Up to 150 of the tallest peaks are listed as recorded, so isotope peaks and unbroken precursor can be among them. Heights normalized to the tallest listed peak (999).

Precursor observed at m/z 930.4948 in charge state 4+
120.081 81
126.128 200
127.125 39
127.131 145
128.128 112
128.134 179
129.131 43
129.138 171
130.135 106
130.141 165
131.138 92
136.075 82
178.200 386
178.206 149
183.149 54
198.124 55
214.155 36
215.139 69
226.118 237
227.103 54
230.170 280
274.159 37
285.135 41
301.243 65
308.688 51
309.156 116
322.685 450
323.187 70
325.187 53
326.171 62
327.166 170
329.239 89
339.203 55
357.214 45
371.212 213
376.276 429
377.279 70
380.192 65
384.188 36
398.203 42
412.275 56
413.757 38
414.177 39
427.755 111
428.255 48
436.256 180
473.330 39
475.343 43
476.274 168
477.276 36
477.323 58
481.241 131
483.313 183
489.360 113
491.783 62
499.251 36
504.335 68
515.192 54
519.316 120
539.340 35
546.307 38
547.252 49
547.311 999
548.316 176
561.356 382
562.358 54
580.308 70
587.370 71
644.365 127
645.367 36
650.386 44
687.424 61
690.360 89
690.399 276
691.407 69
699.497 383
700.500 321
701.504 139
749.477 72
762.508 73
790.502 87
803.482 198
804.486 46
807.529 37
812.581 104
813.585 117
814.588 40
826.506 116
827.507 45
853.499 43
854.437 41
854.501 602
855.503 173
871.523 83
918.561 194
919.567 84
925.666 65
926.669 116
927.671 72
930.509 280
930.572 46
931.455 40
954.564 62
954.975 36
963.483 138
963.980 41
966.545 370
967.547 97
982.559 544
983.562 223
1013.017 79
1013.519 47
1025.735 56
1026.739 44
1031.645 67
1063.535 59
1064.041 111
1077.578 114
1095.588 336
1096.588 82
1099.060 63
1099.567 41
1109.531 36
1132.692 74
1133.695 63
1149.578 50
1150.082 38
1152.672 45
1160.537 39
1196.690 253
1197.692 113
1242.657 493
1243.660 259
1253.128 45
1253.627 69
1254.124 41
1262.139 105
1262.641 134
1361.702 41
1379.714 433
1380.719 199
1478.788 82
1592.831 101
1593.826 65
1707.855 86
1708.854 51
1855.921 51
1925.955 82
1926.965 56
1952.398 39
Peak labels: 376.276 [y1 +K[+229.1629]]; 504.335 [y2 +Q]; 561.356 [y3 +G]; 690.399 [y4 +E]; 803.482 [y5 +I]; 966.545 [y6 +Y]; 1095.588 [y7 +E]; 1242.657 [y8 +F]; 1379.714 [y9 +H]; 690.360 [y9(2+)]; 1478.788 [y10 +V]; 1592.831 [y11 +N]; 1707.855 [y12 +D]; 854.437 [y12(2+)]; 1925.955 [y14 +AF]; 963.483 [y14(2+)]; 1013.017 [y15(2+) +V]; 1063.535 [y16(2+) +T]; 1099.060 [y17(2+) +A]; 1149.578 [y18(2+) +T]; 1262.139 [y20(2+) +PQ]; 329.239 [b1 +[+229.1629]-V]; 476.274 [b2 +M[+15.9949]]; 547.311 [b3 +A]; 644.365 [b4 +P]; 854.501 [b6 +PL]; 982.559 [b7 +Q]; 1196.690 [b9 +IT]; 1077.578 [y7-18]; 1361.702 [y9-18]; 954.975 [y14-17(2+)]; 1253.128 [y20-18(2+)]; 412.275 [b2-64]; 483.313 [b3-64]; 790.502 [b6-64]; 918.561 [b7-64]; 1031.645 [b8-64]; 1132.692 [b9-64]; 301.243 [a1]; 519.316 [a3]; 826.506 [a6]; 954.564 [a7]; 198.124 [PQ-28 internal]; 215.139 [IT internal]; 226.118 [PQ internal]; 285.135 [HF internal]; 309.156 [TPQ-18 internal]; 327.166 [TPQ internal]; 339.203 [PLQ internal]; 398.203 [PQTA internal]; 414.177 [HFE internal]; 436.256 [PPLQ internal]; 499.251 [PQTAT internal]; 650.386 [PPLQIT internal]; 120.081 [imm. F]; 136.075 [imm. Y]; 230.170 [intact tag]; 126.128 [reporter]; 127.125 [reporter]; 127.131 [reporter]; 128.128 [reporter]; 128.134 [reporter]; 129.131 [reporter]; 129.138 [reporter]; 130.135 [reporter]; 130.141 [reporter]; 131.138 [reporter]; 377.279 [y1 13C]; 477.276 [b2 13C]; 548.316 [b3 13C]; 562.358 [y3 13C]; 645.367 [b4 13C]; 691.407 [y4 13C]; 804.486 [y5 13C]; 827.507 [a6 13C]; 855.503 [b6 13C]; 919.567 [b7-64 13C]; 963.980 [y14(2+) 13C]; 967.547 [y6 13C]; 983.562 [b7 13C]; 1013.519 [y15(2+) 13C]; 1064.041 [y16(2+) 13C]; 1096.588 [y7 13C]; 1099.567 [y17(2+) 13C]; 1133.695 [b9-64 13C]; 1150.082 [y18(2+) 13C]; 1197.692 [b9 13C]; 1243.660 [y8 13C]; 1253.627 [y20-18(2+) 13C]; 1254.124 [y20-18(2+) 13C2]; 1262.641 [y20(2+) 13C]; 1380.719 [y9 13C]; 1593.826 [y11 13C]; 1708.854 [y12 13C]; 1926.965 [y14 13C]
Shortlist:
* [+229.1629]-VM[+15.9949]APPLQITPQTATVAFDNVHFEYIEGQK[+229.1629] - secure
Modifications: a TMT 6/10/11-plex tag on the N-terminus, oxidation on M2 and a TMT 6/10/11-plex tag on K29; Molecular formula: C164[13C]8H266N38[15N]2O49S; Calculated mass: 3717.9482 Da; Mass error: +0.5 ppm; Matched intensity: 72%; Measured neutral mass: 3717.950 Da; Order not shown by the fragments: P5-L6, I8-T9, P10-Q11, A16-F17

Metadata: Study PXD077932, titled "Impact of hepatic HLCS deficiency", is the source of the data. Source organism: Mus musculus. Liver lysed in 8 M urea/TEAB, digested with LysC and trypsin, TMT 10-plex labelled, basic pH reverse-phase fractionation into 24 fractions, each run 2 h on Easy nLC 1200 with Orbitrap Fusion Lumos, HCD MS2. Conditions of this sample: run type: fraction series; material: liver; genotype: Hlcs floxed; time: 24 h fasted; tmt mix: eGFP-injected control and iCre-injected Hlcs liver knockout; fraction: 6. Proteolysis was carried out with trypsin. Instrument and fragmentation method: Orbitrap Fusion Lumos, HCD.